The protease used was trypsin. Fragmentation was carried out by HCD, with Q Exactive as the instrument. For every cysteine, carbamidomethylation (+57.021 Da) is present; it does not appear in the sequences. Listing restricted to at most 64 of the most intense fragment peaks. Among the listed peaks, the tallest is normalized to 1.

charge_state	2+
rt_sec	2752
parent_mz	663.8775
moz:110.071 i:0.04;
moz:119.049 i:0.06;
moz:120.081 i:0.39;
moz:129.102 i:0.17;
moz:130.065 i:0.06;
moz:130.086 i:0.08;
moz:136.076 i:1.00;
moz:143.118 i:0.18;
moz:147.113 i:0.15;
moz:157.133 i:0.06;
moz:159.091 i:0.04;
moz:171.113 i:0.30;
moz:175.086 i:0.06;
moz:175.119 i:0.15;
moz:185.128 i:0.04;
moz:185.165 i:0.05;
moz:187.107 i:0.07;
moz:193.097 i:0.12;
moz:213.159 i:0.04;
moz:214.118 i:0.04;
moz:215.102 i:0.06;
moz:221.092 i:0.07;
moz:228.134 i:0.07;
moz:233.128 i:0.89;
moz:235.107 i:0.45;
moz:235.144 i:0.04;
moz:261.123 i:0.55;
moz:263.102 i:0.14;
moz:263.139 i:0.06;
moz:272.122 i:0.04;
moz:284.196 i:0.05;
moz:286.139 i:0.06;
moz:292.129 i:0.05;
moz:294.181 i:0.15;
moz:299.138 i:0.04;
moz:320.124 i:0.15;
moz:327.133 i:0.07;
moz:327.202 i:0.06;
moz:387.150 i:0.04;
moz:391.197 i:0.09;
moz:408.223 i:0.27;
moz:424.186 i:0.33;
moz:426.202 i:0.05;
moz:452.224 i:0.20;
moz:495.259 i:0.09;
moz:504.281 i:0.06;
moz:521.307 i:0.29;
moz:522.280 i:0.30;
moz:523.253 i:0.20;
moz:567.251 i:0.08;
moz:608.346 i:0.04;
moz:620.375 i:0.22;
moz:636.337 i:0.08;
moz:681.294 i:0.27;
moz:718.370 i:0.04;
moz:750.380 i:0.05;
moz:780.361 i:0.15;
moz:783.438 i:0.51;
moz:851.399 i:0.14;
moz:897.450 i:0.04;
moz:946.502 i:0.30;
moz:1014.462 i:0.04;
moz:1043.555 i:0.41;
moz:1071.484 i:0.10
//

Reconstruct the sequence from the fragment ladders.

Taking the precursor at m/z 663.8775 with its charge of 2+, we get a neutral mass of 1325.740 Da.

y series, read from the C-terminus, beginning at water plus a proton (19.018):
y1 147.113: +128.095 = K
y2 294.181: +147.068 = F
y3 408.223: +114.042 = N
y4 521.307: +113.084 = L/I
y5 620.375: +99.068 = V
y6 783.438: +163.063 = Y
y7 946.502: +163.064 = Y
y8 1043.555: +97.053 = P
Remaining mass between the last y ion and MH+: 283.19 = a gap of unknown composition

b ladder, starting at 1.007 for a proton, read from the N-terminus:
b2 171.113: +170.106 = tentatively A + V, or G + L/I, order unknown
b3 284.196: +113.083 = L/I

Partial sequence: <170.106>LPYYVLNFK. I and L are not distinguished.

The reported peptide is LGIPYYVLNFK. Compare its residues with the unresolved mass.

Gap 170.106 -> LG (170.106)
Peptide mass: 1325.738 Da (calculated).

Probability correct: 99%
Peak assignments: imm(Y) 136.076; int(PY-CO) 233.128; int(PY) 261.123; y6 783.438; y8 1043.555; imm(F) 120.081; int(PYY) 424.186; y8(2+) 522.280; b2 171.113; y7 946.502; y4 521.307; y3 408.223; y5 620.375; int(PYYV) 523.253; a2 143.118; y1-H2O 129.102; y1 147.113; y2 294.181; y3-NH3 391.197; y1-NH3 130.086; int(PYYVL) 636.337; int(LN) 228.134; int(YY) 327.133; int(VLN) 327.202; int(YV) 263.139; y4-NH3 504.281; int(PYYVLN) 750.380; b3 284.196; int(YYV) 426.202; int(VL-CO) 185.165; int(YV-CO) 235.144; int(YY-CO) 299.138; int(VL) 213.159